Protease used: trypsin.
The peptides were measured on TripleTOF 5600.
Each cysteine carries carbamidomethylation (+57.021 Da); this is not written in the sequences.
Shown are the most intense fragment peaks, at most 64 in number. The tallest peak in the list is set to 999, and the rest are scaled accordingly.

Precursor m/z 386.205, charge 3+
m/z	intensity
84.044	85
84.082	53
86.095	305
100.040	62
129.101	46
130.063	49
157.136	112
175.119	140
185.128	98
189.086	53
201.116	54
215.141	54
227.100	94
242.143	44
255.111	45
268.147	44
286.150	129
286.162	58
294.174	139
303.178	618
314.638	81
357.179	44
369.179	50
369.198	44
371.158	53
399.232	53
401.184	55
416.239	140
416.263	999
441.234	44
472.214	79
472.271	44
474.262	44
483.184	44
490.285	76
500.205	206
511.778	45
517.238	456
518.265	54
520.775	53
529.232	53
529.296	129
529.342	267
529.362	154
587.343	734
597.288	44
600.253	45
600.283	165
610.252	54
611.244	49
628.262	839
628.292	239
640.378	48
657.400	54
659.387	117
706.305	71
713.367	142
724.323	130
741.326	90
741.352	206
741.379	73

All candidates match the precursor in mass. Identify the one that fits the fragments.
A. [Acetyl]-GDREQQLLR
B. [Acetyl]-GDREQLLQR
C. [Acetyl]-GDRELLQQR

B, sequence [Acetyl]-GDREQLLQR.

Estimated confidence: 99%
Ions assigned:
84.04: immonium E-18
86.10: immonium L/I
100.04: b(1)
175.12: y(1)
286.15: y(2)-17
303.18: y(2)
314.64: b(5)^2
399.23: y(3)-17
416.26: y(3)
472.21: a(4)
483.18: b(4)-17
500.21: b(4)
520.78: y(8)-17^2
529.30: y(8)^2
529.34: y(4)
610.25: b(5)-18
611.24: b(5)-17
628.26: b(5)
640.38: y(5)-17
657.40: y(5)
724.32: b(6)-17
741.35: b(6)